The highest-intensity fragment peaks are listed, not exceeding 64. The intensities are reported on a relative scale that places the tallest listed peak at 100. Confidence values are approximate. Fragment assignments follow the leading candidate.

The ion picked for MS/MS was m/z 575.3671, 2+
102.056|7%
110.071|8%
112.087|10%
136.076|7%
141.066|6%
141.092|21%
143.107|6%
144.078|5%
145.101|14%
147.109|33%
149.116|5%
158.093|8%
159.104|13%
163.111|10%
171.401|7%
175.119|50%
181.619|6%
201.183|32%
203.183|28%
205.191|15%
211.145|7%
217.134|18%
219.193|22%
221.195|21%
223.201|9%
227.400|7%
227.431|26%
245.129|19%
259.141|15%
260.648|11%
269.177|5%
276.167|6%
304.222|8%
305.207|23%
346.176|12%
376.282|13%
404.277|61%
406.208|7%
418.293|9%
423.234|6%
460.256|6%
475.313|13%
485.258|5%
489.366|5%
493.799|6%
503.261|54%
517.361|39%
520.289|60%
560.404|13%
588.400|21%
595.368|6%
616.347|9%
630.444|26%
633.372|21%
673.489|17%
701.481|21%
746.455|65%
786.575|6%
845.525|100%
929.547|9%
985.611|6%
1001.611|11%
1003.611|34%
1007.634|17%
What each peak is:
* 175.119 = y1 +R
* 276.167 = y2 +T
* 423.234 = y3 +F
* 520.289 = y4 +P
* 260.648 = y4²⁺
* 633.372 = y5 +L
* 746.455 = y6 +L
* 404.277 = b1 +(itraq8)-V
* 517.361 = b2 +L
* 630.444 = b3 +L
* 158.093 = y1-NH3
* 259.141 = y2-NH3
* 406.208 = y3-NH3
* 503.261 = y4-NH3
* 616.347 = y5-NH3
* 376.282 = a1
* 489.366 = a2
* 346.176 = int. PFT
* 112.087 = R-NH3 immonium
Peptide call: (itraq8)-VLLPFTR
ID confidence: 99%
Mods: an iTRAQ 8-plex tag on the N-terminus | Calculated mass: 1148.7224 Da | Precursor mass error: -2.4 ppm | Explained intensity: 41% | Bond coverage: 6 of 6

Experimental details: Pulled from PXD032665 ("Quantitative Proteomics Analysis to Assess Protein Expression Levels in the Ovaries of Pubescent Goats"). The sample material stems from Capra hircus. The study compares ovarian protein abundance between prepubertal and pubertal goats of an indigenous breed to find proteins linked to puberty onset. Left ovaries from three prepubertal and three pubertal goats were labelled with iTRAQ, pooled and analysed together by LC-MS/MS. Sample conditions: strain: Anhui white goat; material: ovary; itraq mix: prepubertal and pubertal ovaries. For digestion, trypsin was used. For these measurements the instrument was Q Exactive HF.